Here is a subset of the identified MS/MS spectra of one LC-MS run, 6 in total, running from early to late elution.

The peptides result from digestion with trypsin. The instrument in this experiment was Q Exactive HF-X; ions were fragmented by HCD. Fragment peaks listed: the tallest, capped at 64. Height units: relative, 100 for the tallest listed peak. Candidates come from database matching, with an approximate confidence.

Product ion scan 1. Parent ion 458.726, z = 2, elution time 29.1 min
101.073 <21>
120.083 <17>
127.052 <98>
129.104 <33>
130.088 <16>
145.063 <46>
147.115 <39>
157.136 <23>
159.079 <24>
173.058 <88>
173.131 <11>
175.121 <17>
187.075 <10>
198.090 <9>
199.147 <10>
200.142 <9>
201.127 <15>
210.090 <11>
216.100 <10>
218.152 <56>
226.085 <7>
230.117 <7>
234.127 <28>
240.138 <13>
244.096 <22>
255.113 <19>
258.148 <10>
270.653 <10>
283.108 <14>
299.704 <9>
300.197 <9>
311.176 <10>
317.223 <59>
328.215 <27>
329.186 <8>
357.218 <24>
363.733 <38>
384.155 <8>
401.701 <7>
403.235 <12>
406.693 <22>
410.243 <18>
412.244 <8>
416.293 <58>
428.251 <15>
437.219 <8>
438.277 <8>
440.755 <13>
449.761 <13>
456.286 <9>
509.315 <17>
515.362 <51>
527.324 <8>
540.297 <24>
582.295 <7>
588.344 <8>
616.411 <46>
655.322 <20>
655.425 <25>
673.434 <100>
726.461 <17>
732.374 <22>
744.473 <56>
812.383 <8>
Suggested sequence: NFDHLDR (confidence 90%)
Fragment annotation:
101.073 <21> ?
120.083 <17> imm(F)
127.052 <98> ?
129.104 <33> ?
130.088 <16> ?
145.063 <46> ?
147.115 <39> ?
157.136 <23> ?
159.079 <24> ?
173.058 <88> ?
173.131 <11> ?
175.121 <17> y1
187.075 <10> ?
198.090 <9> ?
199.147 <10> ?
200.142 <9> ?
201.127 <15> ?
210.090 <11> ?
216.100 <10> ?
218.152 <56> ?
226.085 <7> ?
230.117 <7> ?
234.127 <28> a2
240.138 <13> ?
244.096 <22> ?
255.113 <19> ?
258.148 <10> ?
270.653 <10> y4(2+)
283.108 <14> ?
299.704 <9> ?
300.197 <9> ?
311.176 <10> ?
317.223 <59> ?
328.215 <27> ?
329.186 <8> ?
357.218 <24> ?
363.733 <38> ?
384.155 <8> ?
401.701 <7> y6(2+)
403.235 <12> y3
406.693 <22> ?
410.243 <18> ?
412.244 <8> ?
416.293 <58> ?
428.251 <15> ?
437.219 <8> ?
438.277 <8> ?
440.755 <13> ?
449.761 <13> ?
456.286 <9> ?
509.315 <17> ?
515.362 <51> ?
527.324 <8> ?
540.297 <24> y4
582.295 <7> ?
588.344 <8> ?
616.411 <46> ?
655.322 <20> y5
655.425 <25> ?
673.434 <100> ?
726.461 <17> ?
732.374 <22> ?
744.473 <56> ?
812.383 <8> ?

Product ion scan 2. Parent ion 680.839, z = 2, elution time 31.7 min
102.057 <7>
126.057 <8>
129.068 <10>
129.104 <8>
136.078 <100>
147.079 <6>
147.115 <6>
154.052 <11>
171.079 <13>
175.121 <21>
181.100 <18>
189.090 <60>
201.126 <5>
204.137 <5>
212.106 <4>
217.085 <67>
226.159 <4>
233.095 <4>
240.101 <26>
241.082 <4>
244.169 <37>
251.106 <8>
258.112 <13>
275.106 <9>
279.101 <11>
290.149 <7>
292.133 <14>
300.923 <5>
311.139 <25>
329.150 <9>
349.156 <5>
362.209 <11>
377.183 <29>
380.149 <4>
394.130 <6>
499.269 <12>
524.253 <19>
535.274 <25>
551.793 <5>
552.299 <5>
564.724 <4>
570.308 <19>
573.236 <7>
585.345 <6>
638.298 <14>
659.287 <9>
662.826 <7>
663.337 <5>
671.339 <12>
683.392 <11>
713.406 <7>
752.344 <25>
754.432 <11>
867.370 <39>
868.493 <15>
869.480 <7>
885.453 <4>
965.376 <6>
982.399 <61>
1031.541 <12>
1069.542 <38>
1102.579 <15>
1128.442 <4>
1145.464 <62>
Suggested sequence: YQPSGDQPEAIR (confidence 90%)
Fragment annotation:
102.057 <7> imm(E)
126.057 <8> ?
129.068 <10> ?
129.104 <8> ?
136.078 <100> imm(Y)
147.079 <6> ?
147.115 <6> ?
154.052 <11> ?
171.079 <13> ?
175.121 <21> y1
181.100 <18> ?
189.090 <60> ?
201.126 <5> ?
204.137 <5> ?
212.106 <4> ?
217.085 <67> ?
226.159 <4> ?
233.095 <4> ?
240.101 <26> ?
241.082 <4> ?
244.169 <37> ?
251.106 <8> ?
258.112 <13> ?
275.106 <9> b2-17
279.101 <11> ?
290.149 <7> ?
292.133 <14> b2
300.923 <5> ?
311.139 <25> ?
329.150 <9> ?
349.156 <5> ?
362.209 <11> ?
377.183 <29> ?
380.149 <4> ?
394.130 <6> ?
499.269 <12> ?
524.253 <19> ?
535.274 <25> y10(2+)
551.793 <5> ?
552.299 <5> ?
564.724 <4> ?
570.308 <19> ?
573.236 <7> ?
585.345 <6> y5
638.298 <14> ?
659.287 <9> ?
662.826 <7> ?
663.337 <5> ?
671.339 <12> ?
683.392 <11> ?
713.406 <7> y6
752.344 <25> ?
754.432 <11> ?
867.370 <39> ?
868.493 <15> ?
869.480 <7> ?
885.453 <4> y8
965.376 <6> ?
982.399 <61> ?
1031.541 <12> ?
1069.542 <38> y10
1102.579 <15> ?
1128.442 <4> ?
1145.464 <62> ?
Another precursor seems to contribute: SEYDDNNFSDR/2 at m/z 681.28, with b2 217.085, y2 290.149, y3 377.183, b3 380.149, y4 524.253, y5 638.298, y6 752.344, y7 867.370, y8 982.399, y9 1145.464

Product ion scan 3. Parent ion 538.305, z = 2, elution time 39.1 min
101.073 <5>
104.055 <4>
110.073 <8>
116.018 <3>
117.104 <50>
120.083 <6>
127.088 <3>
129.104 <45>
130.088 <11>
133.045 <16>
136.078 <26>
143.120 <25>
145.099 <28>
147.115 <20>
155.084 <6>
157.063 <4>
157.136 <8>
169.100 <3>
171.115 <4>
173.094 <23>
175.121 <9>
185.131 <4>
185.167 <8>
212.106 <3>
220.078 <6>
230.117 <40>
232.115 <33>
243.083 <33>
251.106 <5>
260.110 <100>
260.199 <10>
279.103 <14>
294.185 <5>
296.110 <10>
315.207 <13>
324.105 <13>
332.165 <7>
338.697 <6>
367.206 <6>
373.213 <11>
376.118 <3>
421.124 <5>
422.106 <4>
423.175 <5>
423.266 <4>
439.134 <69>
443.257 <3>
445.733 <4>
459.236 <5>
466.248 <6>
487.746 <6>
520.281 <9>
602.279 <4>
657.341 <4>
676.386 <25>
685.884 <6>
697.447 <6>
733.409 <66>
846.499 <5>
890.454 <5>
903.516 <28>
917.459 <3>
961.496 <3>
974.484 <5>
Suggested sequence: TAGIGPIYQR (confidence 99%)
Fragment annotation:
101.073 <5> imm(Q)
104.055 <4> ?
110.073 <8> ?
116.018 <3> ?
117.104 <50> ?
120.083 <6> ?
127.088 <3> ?
129.104 <45> ?
130.088 <11> ?
133.045 <16> ?
136.078 <26> imm(Y)
143.120 <25> ?
145.099 <28> a2
147.115 <20> ?
155.084 <6> b2-18
157.063 <4> ?
157.136 <8> ?
169.100 <3> ?
171.115 <4> ?
173.094 <23> b2
175.121 <9> y1
185.131 <4> ?
185.167 <8> ?
212.106 <3> b3-18
220.078 <6> ?
230.117 <40> b3
232.115 <33> ?
243.083 <33> ?
251.106 <5> ?
260.110 <100> ?
260.199 <10> ?
279.103 <14> ?
294.185 <5> ?
296.110 <10> ?
315.207 <13> ?
324.105 <13> ?
332.165 <7> ?
338.697 <6> y5(2+)
367.206 <6> y6(2+)
373.213 <11> ?
376.118 <3> ?
421.124 <5> ?
422.106 <4> ?
423.175 <5> ?
423.266 <4> ?
439.134 <69> ?
443.257 <3> ?
445.733 <4> ?
459.236 <5> ?
466.248 <6> y3
487.746 <6> ?
520.281 <9> ?
602.279 <4> ?
657.341 <4> ?
676.386 <25> y5
685.884 <6> ?
697.447 <6> ?
733.409 <66> y6
846.499 <5> y7
890.454 <5> ?
903.516 <28> y8
917.459 <3> ?
961.496 <3> ?
974.484 <5> ?

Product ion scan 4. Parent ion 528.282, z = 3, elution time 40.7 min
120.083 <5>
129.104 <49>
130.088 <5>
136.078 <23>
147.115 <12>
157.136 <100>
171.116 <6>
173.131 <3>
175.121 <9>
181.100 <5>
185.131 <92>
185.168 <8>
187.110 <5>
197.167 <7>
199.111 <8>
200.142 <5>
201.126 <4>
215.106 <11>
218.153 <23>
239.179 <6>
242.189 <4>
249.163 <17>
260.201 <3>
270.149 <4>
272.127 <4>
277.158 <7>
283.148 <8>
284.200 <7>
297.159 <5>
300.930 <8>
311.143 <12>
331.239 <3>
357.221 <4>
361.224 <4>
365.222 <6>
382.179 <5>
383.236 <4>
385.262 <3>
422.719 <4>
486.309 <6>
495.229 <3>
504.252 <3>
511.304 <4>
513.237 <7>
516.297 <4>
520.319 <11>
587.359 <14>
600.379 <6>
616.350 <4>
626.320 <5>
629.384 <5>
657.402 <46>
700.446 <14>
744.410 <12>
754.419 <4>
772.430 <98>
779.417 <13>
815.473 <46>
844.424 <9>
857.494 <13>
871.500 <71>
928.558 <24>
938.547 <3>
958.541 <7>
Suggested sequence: LYVTVYPEDKEAR (confidence 90%)
Fragment annotation:
120.083 <5> ?
129.104 <49> ?
130.088 <5> ?
136.078 <23> imm(Y)
147.115 <12> ?
157.136 <100> ?
171.116 <6> ?
173.131 <3> ?
175.121 <9> y1
181.100 <5> ?
185.131 <92> ?
185.168 <8> ?
187.110 <5> ?
197.167 <7> ?
199.111 <8> ?
200.142 <5> ?
201.126 <4> ?
215.106 <11> ?
218.153 <23> ?
239.179 <6> ?
242.189 <4> ?
249.163 <17> a2
260.201 <3> ?
270.149 <4> ?
272.127 <4> ?
277.158 <7> b2
283.148 <8> ?
284.200 <7> ?
297.159 <5> ?
300.930 <8> ?
311.143 <12> ?
331.239 <3> ?
357.221 <4> ?
361.224 <4> ?
365.222 <6> ?
382.179 <5> ?
383.236 <4> ?
385.262 <3> ?
422.719 <4> y7(2+)
486.309 <6> ?
495.229 <3> ?
504.252 <3> y8(2+)
511.304 <4> ?
513.237 <7> ?
516.297 <4> ?
520.319 <11> ?
587.359 <14> ?
600.379 <6> ?
616.350 <4> ?
626.320 <5> ?
629.384 <5> ?
657.402 <46> ?
700.446 <14> ?
744.410 <12> ?
754.419 <4> ?
772.430 <98> ?
779.417 <13> ?
815.473 <46> ?
844.424 <9> y7
857.494 <13> ?
871.500 <71> ?
928.558 <24> ?
938.547 <3> ?
958.541 <7> ?
Another precursor seems to contribute: KIDLTTPIR/2 at m/z 528.84, with b2 242.189, y3 385.262, y4 486.309, y5 587.359, y6 700.446, y7 815.473, y8 928.558

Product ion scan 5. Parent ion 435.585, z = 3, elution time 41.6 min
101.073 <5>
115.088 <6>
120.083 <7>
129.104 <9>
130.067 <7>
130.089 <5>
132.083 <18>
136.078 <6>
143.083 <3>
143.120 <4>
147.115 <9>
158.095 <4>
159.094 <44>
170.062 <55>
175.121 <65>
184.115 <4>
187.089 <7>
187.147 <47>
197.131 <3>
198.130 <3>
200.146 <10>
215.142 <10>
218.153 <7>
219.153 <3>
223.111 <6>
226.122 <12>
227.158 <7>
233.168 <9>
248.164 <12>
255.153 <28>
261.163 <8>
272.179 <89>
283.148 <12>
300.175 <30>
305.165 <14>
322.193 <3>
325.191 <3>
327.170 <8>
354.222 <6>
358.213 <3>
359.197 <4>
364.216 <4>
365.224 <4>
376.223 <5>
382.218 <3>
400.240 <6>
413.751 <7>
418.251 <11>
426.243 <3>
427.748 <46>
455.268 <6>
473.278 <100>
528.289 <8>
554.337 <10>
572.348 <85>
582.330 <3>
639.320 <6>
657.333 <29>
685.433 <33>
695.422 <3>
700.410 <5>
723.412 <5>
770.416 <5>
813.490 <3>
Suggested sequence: AAVSYLTTHLTK (confidence 90%)
Fragment annotation:
101.073 <5> ?
115.088 <6> a2
120.083 <7> ?
129.104 <9> y1-18
130.067 <7> ?
130.089 <5> y1-17
132.083 <18> ?
136.078 <6> imm(Y)
143.083 <3> b2
143.120 <4> ?
147.115 <9> y1
158.095 <4> ?
159.094 <44> ?
170.062 <55> ?
175.121 <65> ?
184.115 <4> ?
187.089 <7> ?
187.147 <47> ?
197.131 <3> ?
198.130 <3> ?
200.146 <10> ?
215.142 <10> ?
218.153 <7> ?
219.153 <3> ?
223.111 <6> ?
226.122 <12> ?
227.158 <7> ?
233.168 <9> ?
248.164 <12> y2
255.153 <28> ?
261.163 <8> ?
272.179 <89> ?
283.148 <12> ?
300.175 <30> ?
305.165 <14> ?
322.193 <3> ?
325.191 <3> ?
327.170 <8> ?
354.222 <6> ?
358.213 <3> ?
359.197 <4> ?
364.216 <4> ?
365.224 <4> ?
376.223 <5> ?
382.218 <3> ?
400.240 <6> ?
413.751 <7> ?
418.251 <11> ?
426.243 <3> ?
427.748 <46> ?
455.268 <6> ?
473.278 <100> ?
528.289 <8> ?
554.337 <10> ?
572.348 <85> ?
582.330 <3> y5-17
639.320 <6> ?
657.333 <29> ?
685.433 <33> ?
695.422 <3> ?
700.410 <5> y6
723.412 <5> ?
770.416 <5> ?
813.490 <3> y7
Another precursor seems to contribute: TLEYFAK/2 at m/z 436.24, with b2 215.142, y2 218.153, y3 365.224, y4 528.289, y5 657.333, y6 770.416

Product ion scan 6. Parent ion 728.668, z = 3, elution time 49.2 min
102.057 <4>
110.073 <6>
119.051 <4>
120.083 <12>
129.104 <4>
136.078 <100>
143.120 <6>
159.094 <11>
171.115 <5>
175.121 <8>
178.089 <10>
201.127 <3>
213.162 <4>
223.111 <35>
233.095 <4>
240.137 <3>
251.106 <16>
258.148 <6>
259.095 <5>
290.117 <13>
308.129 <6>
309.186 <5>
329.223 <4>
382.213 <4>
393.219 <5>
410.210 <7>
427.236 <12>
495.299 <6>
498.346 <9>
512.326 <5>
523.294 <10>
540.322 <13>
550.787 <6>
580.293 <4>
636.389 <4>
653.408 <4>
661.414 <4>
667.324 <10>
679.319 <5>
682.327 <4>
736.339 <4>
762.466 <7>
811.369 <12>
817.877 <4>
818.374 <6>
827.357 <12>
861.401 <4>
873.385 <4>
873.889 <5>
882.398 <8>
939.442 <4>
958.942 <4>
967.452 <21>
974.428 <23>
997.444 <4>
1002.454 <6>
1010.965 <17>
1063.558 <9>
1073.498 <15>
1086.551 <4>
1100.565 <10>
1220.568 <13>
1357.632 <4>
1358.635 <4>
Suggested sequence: YSGLEYNHFVFC[Carbamidomethyl]SNQYR (confidence 99%)
Fragment annotation:
102.057 <4> imm(E)
110.073 <6> imm(H)
119.051 <4> ?
120.083 <12> imm(F)
129.104 <4> ?
136.078 <100> imm(Y)
143.120 <6> internal GL-28
159.094 <11> ?
171.115 <5> internal GL
175.121 <8> y1
178.089 <10> ?
201.127 <3> ?
213.162 <4> ?
223.111 <35> a2
233.095 <4> b2-18
240.137 <3> internal SGL-18
251.106 <16> b2
258.148 <6> internal SGL
259.095 <5> ?
290.117 <13> b3-18
308.129 <6> b3
309.186 <5> ?
329.223 <4> ?
382.213 <4> ?
393.219 <5> ?
410.210 <7> ?
427.236 <12> ?
495.299 <6> ?
498.346 <9> ?
512.326 <5> ?
523.294 <10> ?
540.322 <13> ?
550.787 <6> ?
580.293 <4> y4
636.389 <4> ?
653.408 <4> ?
661.414 <4> ?
667.324 <10> y5
679.319 <5> b11(2+)
682.327 <4> ?
736.339 <4> y11(2+)
762.466 <7> ?
811.369 <12> ?
817.877 <4> y12(2+)
818.374 <6> y12(2+) 13C
827.357 <12> ?
861.401 <4> ?
873.385 <4> y13-18(2+)
873.889 <5> y13-17(2+)
882.398 <8> y13(2+)
939.442 <4> ?
958.942 <4> y15-17(2+)
967.452 <21> y15(2+)
974.428 <23> y7
997.444 <4> ?
1002.454 <6> y16-17(2+)
1010.965 <17> y16(2+)
1063.558 <9> ?
1073.498 <15> y8
1086.551 <4> ?
1100.565 <10> ?
1220.568 <13> y9
1357.632 <4> b11
1358.635 <4> b11 13C